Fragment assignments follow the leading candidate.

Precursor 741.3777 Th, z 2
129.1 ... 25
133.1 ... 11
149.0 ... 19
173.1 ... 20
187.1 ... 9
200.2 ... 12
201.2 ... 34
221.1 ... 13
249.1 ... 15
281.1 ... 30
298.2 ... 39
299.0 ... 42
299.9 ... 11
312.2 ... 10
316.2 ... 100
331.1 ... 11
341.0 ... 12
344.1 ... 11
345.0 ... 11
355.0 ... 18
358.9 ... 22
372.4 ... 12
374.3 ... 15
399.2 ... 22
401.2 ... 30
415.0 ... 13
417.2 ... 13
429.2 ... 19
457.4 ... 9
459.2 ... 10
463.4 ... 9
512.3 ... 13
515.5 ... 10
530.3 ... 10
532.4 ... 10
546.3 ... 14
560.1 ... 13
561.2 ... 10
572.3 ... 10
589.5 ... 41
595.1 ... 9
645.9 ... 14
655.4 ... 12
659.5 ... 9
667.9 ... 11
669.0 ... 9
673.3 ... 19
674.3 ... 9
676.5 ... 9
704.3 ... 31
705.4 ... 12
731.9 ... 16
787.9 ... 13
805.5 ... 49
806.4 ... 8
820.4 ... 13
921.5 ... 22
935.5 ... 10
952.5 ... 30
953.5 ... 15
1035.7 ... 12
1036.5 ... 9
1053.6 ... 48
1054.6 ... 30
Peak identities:
- 133.1: y1
- 173.1: a2
- 201.2: b2
- 298.2: b3-H2O
- 316.2: b3
- 374.3: y3
- 401.2: a4
- 429.2: b4
- 512.3: b5-H2O
- 530.3: b5
- 532.4: y5
- 589.5: y6
- 659.5: b6-H2O
- 704.3: y7
- 705.4: y7 iso1
- 805.5: y8
- 806.4: y8 iso1
- 935.5: y9-NH3
- 952.5: y9
- 953.5: y9 iso1
- 1053.6: y10
- 1054.6: y10 iso1
Best hit: ISDITFTN[+0.9840]GSAKLN
Confidence in the match: very strong
Modified residues: deamidation on N8
Molecular formula: C64H104N16O24
Backbone bonds with an ion: 10 of 13
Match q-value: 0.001
Protein: Cellulosome anchoring protein cohesin region (Ccel_0728, B8I7V0)
Organism: Ruminiclostridium cellulolyticum
Measured neutral mass: 1480.741 Da
Order not fixed by the main ion series: I1-S2, S10-A11, K12-L13

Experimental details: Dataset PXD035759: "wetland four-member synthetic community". Sample conditions: organism: Ruminiclostridium cellulolyticum + Desulfovibrio vulgaris + Methanospirillum hungatei + Methanosaeta concilii; strain: H10 + Hildenborough + JF-1 + GP6; material: cells (quad-culture cell pellet); medium: modified VM medium with 10 g/L cellulose. The protease used was trypsin. Recorded with HCD fragmentation (instrument: LTQ Orbitrap Elite). Fragment masses are of low resolution, good to about 0.5 m/z.